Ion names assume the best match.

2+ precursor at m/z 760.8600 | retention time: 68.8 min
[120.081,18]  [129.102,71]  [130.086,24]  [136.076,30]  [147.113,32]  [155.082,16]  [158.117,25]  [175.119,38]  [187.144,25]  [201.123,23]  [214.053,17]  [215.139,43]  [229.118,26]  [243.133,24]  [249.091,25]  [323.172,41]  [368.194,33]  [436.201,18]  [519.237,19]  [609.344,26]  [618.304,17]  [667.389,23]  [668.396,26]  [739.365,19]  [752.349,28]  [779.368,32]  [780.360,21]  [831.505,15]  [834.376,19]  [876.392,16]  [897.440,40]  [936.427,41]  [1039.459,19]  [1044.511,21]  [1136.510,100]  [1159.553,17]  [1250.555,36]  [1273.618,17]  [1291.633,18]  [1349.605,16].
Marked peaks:
147.113: y1 +K
519.237: y4 +DQE
618.304: y5 +V
876.392: y7 +EE
1039.459: y8 +Y
1136.510: y9 +P
1250.555: y10 +N
1349.605: y11 +V
129.102: y1-H2O
130.086: y1-NH3
368.194: b3-NH3
752.349: precursor-NH3^2+
136.076: imm Y
Candidates:
1) (+43.01)-KVNPYEEVDQEK - highly likely
2) K(+43.01)VNPYEEVDQEK - less likely
The peaks do not settle the modification site.
PTMs: carbamylation on the N-terminus | Formula: C65H101N17O25 | Theoretical neutral mass: 1519.7155 Da | Backbone bonds with an ion: 8 of 11 | From protein: Mitochondrial genome maintenance exonuclease 1 (MGME1, Q9BQP7) | Precursor neutral mass: 1519.705 Da | Order not shown by the fragments: D9-E11

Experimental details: The sample is from Homo sapiens. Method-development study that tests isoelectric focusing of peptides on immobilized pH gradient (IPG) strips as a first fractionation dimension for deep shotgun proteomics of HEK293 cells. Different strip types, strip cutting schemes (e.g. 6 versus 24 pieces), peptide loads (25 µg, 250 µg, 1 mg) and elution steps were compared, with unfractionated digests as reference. Recorded for this sample: run type: fraction series; strain: HEK293; material: cells; dose: 250 µg peptide; fraction: 02. Peptides were produced with trypsin as the protease. Fragmentation was carried out by HCD.